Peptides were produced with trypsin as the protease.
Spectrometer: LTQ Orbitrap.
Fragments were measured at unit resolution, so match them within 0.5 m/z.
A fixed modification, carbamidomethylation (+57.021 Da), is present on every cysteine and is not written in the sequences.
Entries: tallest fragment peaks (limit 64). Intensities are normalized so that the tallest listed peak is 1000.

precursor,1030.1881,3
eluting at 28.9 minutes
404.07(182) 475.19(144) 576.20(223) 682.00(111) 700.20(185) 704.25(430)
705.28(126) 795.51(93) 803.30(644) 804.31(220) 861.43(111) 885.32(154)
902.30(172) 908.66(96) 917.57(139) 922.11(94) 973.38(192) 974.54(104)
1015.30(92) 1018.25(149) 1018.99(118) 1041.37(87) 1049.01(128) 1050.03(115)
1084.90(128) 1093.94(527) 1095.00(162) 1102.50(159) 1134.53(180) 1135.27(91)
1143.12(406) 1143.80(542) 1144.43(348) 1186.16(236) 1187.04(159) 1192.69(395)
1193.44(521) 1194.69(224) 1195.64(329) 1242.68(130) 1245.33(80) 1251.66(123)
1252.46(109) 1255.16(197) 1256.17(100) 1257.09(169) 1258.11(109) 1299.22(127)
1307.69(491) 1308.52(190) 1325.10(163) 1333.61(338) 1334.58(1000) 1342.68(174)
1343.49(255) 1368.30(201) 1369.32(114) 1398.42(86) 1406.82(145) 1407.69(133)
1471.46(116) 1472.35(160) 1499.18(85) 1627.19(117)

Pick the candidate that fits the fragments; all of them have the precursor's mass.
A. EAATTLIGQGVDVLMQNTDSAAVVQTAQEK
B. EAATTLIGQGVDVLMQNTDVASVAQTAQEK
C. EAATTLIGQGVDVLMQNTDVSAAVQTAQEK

A, that is, EAATTLIGQGVDVLMQNTDSAAVVQTAQEK. The matched b and y ions number 18 for A, 15 for B and 16 for C.

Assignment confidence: 99%
Peak labels:
803.30  y7
1143.80  b23++
1093.94  b22++
1193.44  b24++
1307.69  b26++
704.25  y6
576.20  y5
804.31  y7 M+1
973.38  y9
700.20  b7
404.07  y3
1134.53  b23-H2O++
902.30  y8
1257.09  b25++
1102.50  y21++
885.32  b9
475.19  y4
917.57  y17++
1242.68  y24-H2O++
1084.90  b22-H2O++
705.28  y6 M+1
1251.66  y24++
974.54  y9 M+1
922.11  b18++
795.51  y15++
1041.37  b11